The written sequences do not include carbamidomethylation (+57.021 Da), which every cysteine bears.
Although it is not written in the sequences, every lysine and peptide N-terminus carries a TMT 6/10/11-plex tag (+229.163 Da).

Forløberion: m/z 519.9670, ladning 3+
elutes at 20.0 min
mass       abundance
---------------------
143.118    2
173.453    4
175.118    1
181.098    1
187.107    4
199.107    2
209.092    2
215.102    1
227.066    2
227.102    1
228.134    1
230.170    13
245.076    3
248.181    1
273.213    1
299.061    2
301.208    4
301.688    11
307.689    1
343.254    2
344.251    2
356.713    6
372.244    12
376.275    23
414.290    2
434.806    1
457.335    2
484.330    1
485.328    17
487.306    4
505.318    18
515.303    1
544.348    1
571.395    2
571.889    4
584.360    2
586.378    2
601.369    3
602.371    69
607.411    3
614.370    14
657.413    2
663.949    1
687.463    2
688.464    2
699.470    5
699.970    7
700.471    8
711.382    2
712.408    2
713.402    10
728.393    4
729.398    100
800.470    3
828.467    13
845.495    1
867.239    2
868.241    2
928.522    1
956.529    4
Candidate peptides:
- AAIEDVQPEK [0.99]
Theoretical neutral mass: 1556.8816 Da; Mass error: -1.5 ppm; Matched intensity: 83%; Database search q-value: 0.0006; Observed mass: 1556.879 Da; Order not shown by the fragments: none
Interpreted peaks:
m/z 187.107: internal DV-28
m/z 199.107: internal PE-28
m/z 209.092: internal PE-18
m/z 215.102: internal DV
m/z 227.066: internal ED-18
m/z 227.102: internal PE
m/z 228.134: internal VQ
m/z 230.170: tag ion
m/z 245.076: internal ED
m/z 273.213: a1
m/z 301.208: b1
m/z 301.688: y3^2
m/z 344.251: a2
m/z 356.713: y4-18^2
m/z 372.244: b2
m/z 376.275: y1
m/z 457.335: a3
m/z 485.328: b3
m/z 487.306: y2-18
m/z 505.318: y2
m/z 584.360: y3-18
m/z 586.378: a4
m/z 602.371: y3
m/z 614.370: b4
m/z 711.382: b5-18
m/z 713.402: y4-17
m/z 729.398: b5
m/z 800.470: a6
m/z 828.467: b6
m/z 956.529: b7

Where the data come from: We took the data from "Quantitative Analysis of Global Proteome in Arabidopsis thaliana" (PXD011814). The origin of the sample is Arabidopsis thaliana. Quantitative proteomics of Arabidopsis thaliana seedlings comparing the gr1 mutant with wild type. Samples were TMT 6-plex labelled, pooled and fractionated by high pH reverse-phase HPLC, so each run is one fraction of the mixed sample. Conditions of this sample: material: seedling. The digest was prepared with trypsin. Spectra were recorded on Q Exactive using HCD fragmentation.